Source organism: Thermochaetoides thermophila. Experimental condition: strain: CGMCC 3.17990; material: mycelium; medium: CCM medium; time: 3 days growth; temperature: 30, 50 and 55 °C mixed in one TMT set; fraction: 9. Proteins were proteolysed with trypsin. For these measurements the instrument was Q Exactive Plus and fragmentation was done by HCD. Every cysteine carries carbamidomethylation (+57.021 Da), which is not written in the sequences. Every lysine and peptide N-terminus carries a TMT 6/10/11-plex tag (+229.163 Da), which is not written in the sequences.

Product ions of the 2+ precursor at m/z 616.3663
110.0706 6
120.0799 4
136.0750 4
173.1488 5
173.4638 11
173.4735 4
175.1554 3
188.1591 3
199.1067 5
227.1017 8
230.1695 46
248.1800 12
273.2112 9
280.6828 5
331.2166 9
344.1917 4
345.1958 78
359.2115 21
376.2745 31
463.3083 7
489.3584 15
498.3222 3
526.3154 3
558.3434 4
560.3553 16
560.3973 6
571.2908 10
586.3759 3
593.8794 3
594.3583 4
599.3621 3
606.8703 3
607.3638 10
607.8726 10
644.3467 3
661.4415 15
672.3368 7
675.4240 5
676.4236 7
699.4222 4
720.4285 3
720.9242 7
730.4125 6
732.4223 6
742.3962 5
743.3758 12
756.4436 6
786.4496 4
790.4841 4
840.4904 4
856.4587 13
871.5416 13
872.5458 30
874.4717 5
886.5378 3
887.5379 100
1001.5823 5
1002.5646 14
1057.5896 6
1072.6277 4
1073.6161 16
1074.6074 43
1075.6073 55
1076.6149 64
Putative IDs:
#1 DPETALK (confidence 0.99)
Modified residues: only the fixed ones | Monoisotopic mass: 1230.7225 Da | Mass error: -3.7 ppm | Backbone bonds with an ion: 6 of 6 | Source protein: Putative cytochrome c oxidase assembly protein (CTHT_0043040, G0SAP7) | Taxon: Chaetomium thermophilum | Observed mass: 1230.718 Da
Peak identities: 230.1695 -> whole tag | 345.1958 -> b1 | 376.2745 -> y1 | 489.3584 -> y2 | 560.3973 -> y3 | 571.2908 -> b3 | 607.3638 -> p-H2O 2+ | 644.3467 -> a4 | 661.4415 -> y4 | 672.3368 -> b4 | 743.3758 -> b5 | 790.4841 -> y5 | 856.4587 -> b6 | 887.5379 -> y6